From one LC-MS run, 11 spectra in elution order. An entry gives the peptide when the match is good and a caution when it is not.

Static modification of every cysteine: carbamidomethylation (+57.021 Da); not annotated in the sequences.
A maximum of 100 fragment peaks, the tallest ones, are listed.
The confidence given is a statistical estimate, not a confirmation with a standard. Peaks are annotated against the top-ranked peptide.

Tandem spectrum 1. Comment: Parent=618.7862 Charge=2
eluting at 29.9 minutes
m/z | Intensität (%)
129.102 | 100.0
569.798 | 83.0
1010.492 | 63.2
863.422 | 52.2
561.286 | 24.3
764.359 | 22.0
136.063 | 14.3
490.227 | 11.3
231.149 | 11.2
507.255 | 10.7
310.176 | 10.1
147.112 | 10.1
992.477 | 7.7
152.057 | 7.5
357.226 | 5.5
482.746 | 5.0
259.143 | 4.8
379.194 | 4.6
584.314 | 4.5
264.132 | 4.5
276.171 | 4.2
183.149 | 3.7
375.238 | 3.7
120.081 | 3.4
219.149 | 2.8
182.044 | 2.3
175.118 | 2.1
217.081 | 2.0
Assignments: 120.081 (imm F); 129.102 (y1-H2O); 147.112 (y1); 259.143 (b2-NH3); 276.171 (b2); 310.176 (y2); 357.226 (b3-H2O); 375.238 (b3); 379.194 (y3-H3PO4); 507.255 (y4-H3PO4); 569.798 (p-H3PO4^2); 764.359 (y6-H3PO4); 863.422 (y7-H3PO4); 992.477 (b8-H3PO4); 1010.492 (y8-H3PO4)
Possible sequences:
- KFVEQQS(ph)YK | 99%
Formula: C53H82N13O19P; Source protein: Protein SCAF11 (SCAF11, Q99590); Organism: Homo sapiens; Residues whose order the peaks leave open: K1-F2, E4-S7

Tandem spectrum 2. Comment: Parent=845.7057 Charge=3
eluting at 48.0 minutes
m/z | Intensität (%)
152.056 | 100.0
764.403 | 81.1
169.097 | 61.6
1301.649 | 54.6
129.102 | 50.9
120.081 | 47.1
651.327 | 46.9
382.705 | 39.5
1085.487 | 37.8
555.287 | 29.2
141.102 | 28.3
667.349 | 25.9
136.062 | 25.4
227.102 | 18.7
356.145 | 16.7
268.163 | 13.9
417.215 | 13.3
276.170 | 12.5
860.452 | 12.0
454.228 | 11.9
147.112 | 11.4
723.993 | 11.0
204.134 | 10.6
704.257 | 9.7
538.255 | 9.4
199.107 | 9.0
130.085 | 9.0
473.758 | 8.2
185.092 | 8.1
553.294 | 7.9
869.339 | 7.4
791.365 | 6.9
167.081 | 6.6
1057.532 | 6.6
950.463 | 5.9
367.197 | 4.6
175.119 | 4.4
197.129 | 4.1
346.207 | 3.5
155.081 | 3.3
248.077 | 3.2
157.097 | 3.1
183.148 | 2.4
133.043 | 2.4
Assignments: 120.081 (imm F); 129.102 (y1-H2O); 130.085 (y1-NH3); 133.043 (imm C(cam)); 141.102 (a2); 147.112 (y1); 157.097 (internal PS-CO); 167.081 (internal PS-H2O); 169.097 (b2); 185.092 (internal PS); 197.129 (internal PV); 199.107 (internal PE-CO); 227.102 (internal PE); 268.163 (b3); 346.207 (y3); 356.145 (internal PEE); 382.705 (y7^2); 417.215 (y8-H3PO4^2); 473.758 (y9-H3PO4^2); 553.294 (b6); 651.327 (y12-H3PO4^2); 667.349 (y6); 764.403 (y7); 1301.649 (y12-H3PO4)
Possible sequences:
- APVPSTCSSTFPEELS(ph)PPSHQAK at M+1 | 75%

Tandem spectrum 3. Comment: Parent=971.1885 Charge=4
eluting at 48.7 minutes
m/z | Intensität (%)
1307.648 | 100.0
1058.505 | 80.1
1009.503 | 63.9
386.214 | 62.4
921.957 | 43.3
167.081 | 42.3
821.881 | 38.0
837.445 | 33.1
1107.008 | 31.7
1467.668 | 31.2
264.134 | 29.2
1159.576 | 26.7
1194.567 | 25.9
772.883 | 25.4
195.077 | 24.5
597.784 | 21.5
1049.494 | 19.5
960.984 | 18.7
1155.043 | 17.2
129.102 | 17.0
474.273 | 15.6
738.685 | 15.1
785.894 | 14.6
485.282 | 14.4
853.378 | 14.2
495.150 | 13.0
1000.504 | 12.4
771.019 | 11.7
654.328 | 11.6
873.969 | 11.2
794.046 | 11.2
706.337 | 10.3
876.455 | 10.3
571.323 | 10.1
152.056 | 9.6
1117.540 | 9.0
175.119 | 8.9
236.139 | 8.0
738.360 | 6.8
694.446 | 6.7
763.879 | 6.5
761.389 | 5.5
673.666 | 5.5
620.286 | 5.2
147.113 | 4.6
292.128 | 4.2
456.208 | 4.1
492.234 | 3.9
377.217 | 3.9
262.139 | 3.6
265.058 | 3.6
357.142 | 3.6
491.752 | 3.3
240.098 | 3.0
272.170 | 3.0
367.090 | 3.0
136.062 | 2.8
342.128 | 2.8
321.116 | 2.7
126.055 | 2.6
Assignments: 129.102 (y1-H2O); 147.113 (y1); 262.139 (y2); 491.752 (y8^2); 492.234 (y4); 597.784 (b10^2); 620.286 (y5); 654.328 (b11^2); 771.019 (y20^3); 772.883 (y14-H3PO4^2); 785.894 (b14-H3PO4^2); 821.881 (y14^2); 1058.505 (y19-H3PO4^2); 1194.567 (b10); 1307.648 (b11)
Possible sequences:
- VKEVHDELEDLPS(ph)PPPPLS(ph)PPPTTS(ph)PHKQTEDK | 70%
- VKEVHDELEDLPS(ph)PPPPLS(ph)PPPTT(ph)SPHKQTEDK | 10%
- VKEVHDELEDLPS(ph)PPPPLS(ph)PPPT(ph)TSPHKQTEDK | 5%
Source protein: Gephyrin (GPHN, Q9NQX3); Organism: Homo sapiens

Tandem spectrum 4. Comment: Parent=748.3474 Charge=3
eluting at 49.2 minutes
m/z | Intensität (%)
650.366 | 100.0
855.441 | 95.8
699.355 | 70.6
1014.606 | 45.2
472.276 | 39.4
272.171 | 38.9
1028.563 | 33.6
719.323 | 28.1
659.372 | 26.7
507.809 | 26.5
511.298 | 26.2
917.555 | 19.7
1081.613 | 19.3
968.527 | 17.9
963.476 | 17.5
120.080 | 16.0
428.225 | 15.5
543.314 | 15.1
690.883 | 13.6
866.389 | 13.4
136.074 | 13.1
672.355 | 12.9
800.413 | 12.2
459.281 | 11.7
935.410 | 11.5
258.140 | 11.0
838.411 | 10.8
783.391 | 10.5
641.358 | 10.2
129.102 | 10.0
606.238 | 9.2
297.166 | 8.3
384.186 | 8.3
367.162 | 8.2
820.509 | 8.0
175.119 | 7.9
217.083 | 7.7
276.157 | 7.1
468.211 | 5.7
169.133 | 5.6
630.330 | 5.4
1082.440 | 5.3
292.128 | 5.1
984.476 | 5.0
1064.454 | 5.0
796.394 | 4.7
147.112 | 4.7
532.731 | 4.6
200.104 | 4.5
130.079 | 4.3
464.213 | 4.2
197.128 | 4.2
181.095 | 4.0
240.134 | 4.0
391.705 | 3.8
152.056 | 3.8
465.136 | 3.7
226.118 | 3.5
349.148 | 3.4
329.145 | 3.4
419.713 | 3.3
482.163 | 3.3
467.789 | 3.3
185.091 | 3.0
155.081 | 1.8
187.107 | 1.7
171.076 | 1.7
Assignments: -
Possible sequences: unassigned

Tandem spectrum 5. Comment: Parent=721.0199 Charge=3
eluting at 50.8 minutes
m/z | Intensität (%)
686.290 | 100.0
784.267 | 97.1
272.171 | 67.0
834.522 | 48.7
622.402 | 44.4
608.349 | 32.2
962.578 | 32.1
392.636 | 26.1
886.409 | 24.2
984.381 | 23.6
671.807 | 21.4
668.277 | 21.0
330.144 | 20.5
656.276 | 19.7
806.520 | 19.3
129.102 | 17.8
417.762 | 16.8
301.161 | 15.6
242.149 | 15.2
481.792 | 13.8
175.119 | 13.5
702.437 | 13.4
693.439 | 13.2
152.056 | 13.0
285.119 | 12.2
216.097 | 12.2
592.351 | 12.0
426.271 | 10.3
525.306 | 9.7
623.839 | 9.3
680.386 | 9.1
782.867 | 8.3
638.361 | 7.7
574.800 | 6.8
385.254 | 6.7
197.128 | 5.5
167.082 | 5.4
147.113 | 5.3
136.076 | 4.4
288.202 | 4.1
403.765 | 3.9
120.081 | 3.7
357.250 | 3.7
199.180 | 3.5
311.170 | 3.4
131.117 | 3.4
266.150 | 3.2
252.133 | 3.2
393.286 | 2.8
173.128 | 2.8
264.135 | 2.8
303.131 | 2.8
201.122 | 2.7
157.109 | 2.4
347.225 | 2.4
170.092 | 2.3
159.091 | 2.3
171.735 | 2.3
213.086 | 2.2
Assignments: 157.109 (y1-H2O); 175.119 (y1); 272.171 (y2); 301.161 (b3); 417.762 (b8^2); 481.792 (b9^2); 525.306 (b10^2); 608.349 (b6); 686.290 (y6-NH3); 806.520 (a8); 834.522 (b8); 962.578 (b9)
Possible sequences:
- GSRPPLILQSQ(deam)S(ph)LPCSSPR | 65%
- GSRPPLILQSQS(ph)LPCSSPR at M+1 | 15%

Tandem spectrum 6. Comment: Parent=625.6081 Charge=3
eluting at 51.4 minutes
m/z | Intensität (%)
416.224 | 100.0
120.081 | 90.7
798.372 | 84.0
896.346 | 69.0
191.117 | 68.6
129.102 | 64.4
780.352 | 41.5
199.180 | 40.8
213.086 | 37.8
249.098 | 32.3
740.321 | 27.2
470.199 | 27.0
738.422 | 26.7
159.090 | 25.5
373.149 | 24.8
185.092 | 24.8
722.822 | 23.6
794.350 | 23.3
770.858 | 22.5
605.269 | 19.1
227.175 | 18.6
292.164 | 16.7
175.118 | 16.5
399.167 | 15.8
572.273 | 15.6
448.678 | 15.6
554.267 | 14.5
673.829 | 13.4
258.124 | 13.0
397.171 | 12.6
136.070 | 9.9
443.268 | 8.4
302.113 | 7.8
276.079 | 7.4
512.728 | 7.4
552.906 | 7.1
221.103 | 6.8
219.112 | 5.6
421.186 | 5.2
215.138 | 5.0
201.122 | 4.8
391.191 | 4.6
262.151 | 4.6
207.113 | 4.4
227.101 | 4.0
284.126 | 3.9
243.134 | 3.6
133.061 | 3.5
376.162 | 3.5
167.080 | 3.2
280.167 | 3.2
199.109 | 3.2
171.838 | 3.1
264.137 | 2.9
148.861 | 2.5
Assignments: 120.081 (imm F); 159.090 (imm W); 175.118 (y1); 185.092 (internal PD-CO); 191.117 (a2); 199.109 (internal PE-CO); 213.086 (internal PD); 219.112 (b2); 227.101 (internal PE); 258.124 (internal WA); 262.151 (y2); 292.164 (internal YK); 302.113 (internal DW); 373.149 (internal DWA); 399.167 (internal PDW); 416.224 (y4); 421.186 (internal WAY); 448.678 (y8^2); 470.199 (internal PDWA); 512.728 (y9^2); 552.906 (y14^3); 572.273 (y6-H3PO4); 673.829 (y12-H3PO4^2); 722.822 (y12^2); 798.372 (y8-H3PO4); 896.346 (y8)
Possible sequences:
- AFPDWAYKPESS(ph)PGSR | 80%
- AFPDWAYKPES(ph)SPGSR | 20%

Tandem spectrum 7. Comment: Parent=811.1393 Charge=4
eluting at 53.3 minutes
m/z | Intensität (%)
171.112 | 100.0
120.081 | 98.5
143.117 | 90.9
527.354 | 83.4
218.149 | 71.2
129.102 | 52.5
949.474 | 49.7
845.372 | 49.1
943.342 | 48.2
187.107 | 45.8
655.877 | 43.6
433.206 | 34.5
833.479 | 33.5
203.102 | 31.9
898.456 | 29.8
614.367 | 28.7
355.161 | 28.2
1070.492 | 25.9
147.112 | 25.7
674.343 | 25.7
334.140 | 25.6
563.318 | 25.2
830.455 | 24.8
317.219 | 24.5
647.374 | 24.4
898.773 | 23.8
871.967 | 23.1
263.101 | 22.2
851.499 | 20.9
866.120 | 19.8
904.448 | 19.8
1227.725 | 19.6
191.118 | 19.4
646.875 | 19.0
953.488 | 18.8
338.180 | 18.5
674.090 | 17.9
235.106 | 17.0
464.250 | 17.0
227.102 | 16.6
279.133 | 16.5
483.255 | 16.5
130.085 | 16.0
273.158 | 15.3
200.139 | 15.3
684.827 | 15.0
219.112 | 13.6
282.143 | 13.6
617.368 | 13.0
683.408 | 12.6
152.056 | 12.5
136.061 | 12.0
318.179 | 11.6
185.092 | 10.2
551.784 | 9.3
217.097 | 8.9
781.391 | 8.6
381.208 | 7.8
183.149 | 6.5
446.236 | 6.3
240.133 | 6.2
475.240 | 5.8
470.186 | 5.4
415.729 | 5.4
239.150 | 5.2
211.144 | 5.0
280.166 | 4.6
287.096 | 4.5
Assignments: 120.081 (imm F); 129.102 (y1-H2O); 130.085 (y1-NH3); 143.117 (a2); 147.112 (y1); 171.112 (b2); 183.149 (internal PL-CO); 191.118 (internal AF-CO); 200.139 (y2-H2O); 211.144 (internal PL); 218.149 (y2); 219.112 (internal AF); 227.102 (internal PE); 235.106 (internal FD-CO); 263.101 (internal FD); 317.219 (y3); 318.179 (b3); 334.140 (internal AFD); 355.161 (internal PEQ); 433.206 (b4); 470.186 (internal DPEQ); 475.240 (y9^2); 483.255 (internal PEQK); 527.354 (y5); 683.408 (y7-H3PO4); 781.391 (y7); 830.455 (b15^2); 851.499 (y9-H3PO4); 949.474 (y9)
Possible sequences:
- VAFDPEQKPLHGVLKT(ph)PTSS(ph)PASS(ph)PLVAK | 35%
- VAFDPEQKPLHGVLKT(ph)PTSS(ph)PAS(ph)SPLVAK | 15%
- VAFDPEQKPLHGVLKT(ph)PTS(ph)SPASS(ph)PLVAK | 10%
- VAFDPEQKPLHGVLKTPTS(ph)S(ph)PASS(ph)PLVAK | 5%

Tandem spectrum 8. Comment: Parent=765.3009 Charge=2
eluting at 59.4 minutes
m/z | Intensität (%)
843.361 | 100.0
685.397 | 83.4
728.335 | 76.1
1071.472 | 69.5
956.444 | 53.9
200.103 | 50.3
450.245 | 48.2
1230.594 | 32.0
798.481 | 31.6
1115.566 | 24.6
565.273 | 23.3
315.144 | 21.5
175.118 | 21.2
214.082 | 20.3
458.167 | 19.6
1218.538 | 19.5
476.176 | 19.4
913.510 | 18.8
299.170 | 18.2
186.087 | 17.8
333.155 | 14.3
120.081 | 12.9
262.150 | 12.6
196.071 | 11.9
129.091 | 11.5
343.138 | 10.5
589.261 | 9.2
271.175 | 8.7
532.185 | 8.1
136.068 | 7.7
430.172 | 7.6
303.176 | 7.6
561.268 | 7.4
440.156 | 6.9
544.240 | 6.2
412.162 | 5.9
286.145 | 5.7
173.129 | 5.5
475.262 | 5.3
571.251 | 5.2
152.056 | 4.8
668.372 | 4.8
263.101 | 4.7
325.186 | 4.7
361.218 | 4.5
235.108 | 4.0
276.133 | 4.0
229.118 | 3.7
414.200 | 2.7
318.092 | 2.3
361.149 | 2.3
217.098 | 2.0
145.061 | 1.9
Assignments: 120.081 (imm F); 145.061 (b2); 175.118 (y1); 214.082 (b3-H3PO4); 229.118 (internal DL); 235.108 (internal FD-CO); 263.101 (internal FD); 276.133 (internal FQ); 303.176 (y2); 361.149 (b4-H3PO4); 450.245 (y3); 476.176 (b5-H3PO4); 565.273 (y4); 589.261 (b6-H3PO4); 728.335 (y5); 843.361 (y6); 956.444 (y7); 1071.472 (y8); 1218.538 (y9)
Possible sequences:
- GSS(ph)FDLDYDFQR | 85%
- GS(ph)SFDLDYDFQR | 15%
Formula: C64H89N16O26P; Source protein: Isoform C1 of Heterogeneous nuclear ribonucleoproteins C1/C2 (HNRNPC, P07910-2); Organism: Homo sapiens; Residues whose order the peaks leave open: G1-S2

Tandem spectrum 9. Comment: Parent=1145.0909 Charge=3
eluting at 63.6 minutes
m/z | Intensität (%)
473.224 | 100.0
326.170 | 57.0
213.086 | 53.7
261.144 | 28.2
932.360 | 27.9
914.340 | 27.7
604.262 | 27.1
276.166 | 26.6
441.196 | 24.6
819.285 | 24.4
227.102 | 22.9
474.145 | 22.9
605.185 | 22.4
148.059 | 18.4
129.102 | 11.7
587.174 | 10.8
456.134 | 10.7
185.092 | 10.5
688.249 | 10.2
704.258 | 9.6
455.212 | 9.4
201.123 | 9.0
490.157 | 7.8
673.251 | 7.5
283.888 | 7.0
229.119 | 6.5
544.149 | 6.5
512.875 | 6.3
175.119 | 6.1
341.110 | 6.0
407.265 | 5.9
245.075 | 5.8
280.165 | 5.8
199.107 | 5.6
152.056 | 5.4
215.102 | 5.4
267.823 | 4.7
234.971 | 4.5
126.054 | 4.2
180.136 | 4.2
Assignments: 148.059 (y1); 185.092 (internal PD-CO); 199.107 (internal PE-CO); 201.123 (internal DL-CO); 213.086 (internal PD); 215.102 (internal DV); 227.102 (internal PE); 229.119 (internal DL); 245.075 (internal DE); 261.144 (y2); 326.170 (internal DLP); 441.196 (internal PEVD); 455.212 (y4-H2O); 473.224 (y4); 490.157 (b5); 587.174 (b6-H2O); 604.262 (y5); 605.185 (b6); 704.258 (b7); 819.285 (b8); 914.340 (b9-H2O); 932.360 (b9)
Possible sequences:
- MGGDEDVDLPEVDGADDDSQDS(ph)DDEKMPDLE | 55%
- MGGDEDVDLPEVDGADDDS(ph)QDSDDEKMPDLE | 35%
Source protein: Prostaglandin E synthase 3 (PTGES3, Q15185); Organism: Homo sapiens

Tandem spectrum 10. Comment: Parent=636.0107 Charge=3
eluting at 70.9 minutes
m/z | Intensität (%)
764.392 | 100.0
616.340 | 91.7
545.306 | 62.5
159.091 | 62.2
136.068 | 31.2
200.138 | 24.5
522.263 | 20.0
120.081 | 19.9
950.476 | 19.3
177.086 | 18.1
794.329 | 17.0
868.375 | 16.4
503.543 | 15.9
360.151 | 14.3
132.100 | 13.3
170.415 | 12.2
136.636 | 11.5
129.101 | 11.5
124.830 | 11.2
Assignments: 129.101 (y1-H2O); 159.091 (imm W); 522.263 (b4); 545.306 (y5); 616.340 (y6); 764.392 (b6); 950.476 (b7)
Possible sequences:
- (carb)-ELVHLEWLNLAGNNLK | 35%

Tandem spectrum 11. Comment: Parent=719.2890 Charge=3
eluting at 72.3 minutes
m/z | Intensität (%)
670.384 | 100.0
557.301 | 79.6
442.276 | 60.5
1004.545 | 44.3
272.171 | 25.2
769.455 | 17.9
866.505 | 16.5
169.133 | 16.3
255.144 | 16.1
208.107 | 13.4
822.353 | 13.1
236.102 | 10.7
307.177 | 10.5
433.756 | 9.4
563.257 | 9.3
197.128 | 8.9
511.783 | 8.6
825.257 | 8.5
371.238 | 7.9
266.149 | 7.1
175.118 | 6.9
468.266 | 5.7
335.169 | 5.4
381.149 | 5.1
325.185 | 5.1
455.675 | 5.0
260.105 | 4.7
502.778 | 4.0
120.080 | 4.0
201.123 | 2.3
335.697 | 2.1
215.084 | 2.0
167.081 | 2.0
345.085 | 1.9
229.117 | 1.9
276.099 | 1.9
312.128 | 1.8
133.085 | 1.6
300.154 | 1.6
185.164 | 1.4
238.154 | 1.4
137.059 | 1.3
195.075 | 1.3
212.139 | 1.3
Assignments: 169.133 (internal PV-CO); 175.118 (y1); 197.128 (internal PV); 201.123 (internal IS); 229.117 (internal LD); 255.144 (y2-NH3); 260.105 (b3); 272.171 (y2); 276.099 (internal GMS); 300.154 (internal LDA); 335.697 (y6^2); 371.238 (y3); 433.756 (y8^2); 442.276 (y4); 468.266 (y9-H3PO4^2); 511.783 (y10-H3PO4^2); 557.301 (y5); 670.384 (y6); 769.455 (y7); 825.257 (b8-H3PO4); 866.505 (y8)
Possible sequences:
- AGMSS(ph)NQS(ph)ISS(ph)PVLDAVPR | 40%
- AGMS(ph)SNQS(ph)ISS(ph)PVLDAVPR | 35%
- AGMS(ph)S(ph)NQSISS(ph)PVLDAVPR | 15%
Source protein: Serine/arginine repetitive matrix protein 2 (SRRM2, Q9UQ35); Organism: Homo sapiens

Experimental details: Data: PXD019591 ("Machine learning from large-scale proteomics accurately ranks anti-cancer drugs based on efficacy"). The biological material was derived from Homo sapiens. Cleavage enzyme: trypsin. Acquisition instrument: Q Exactive Plus.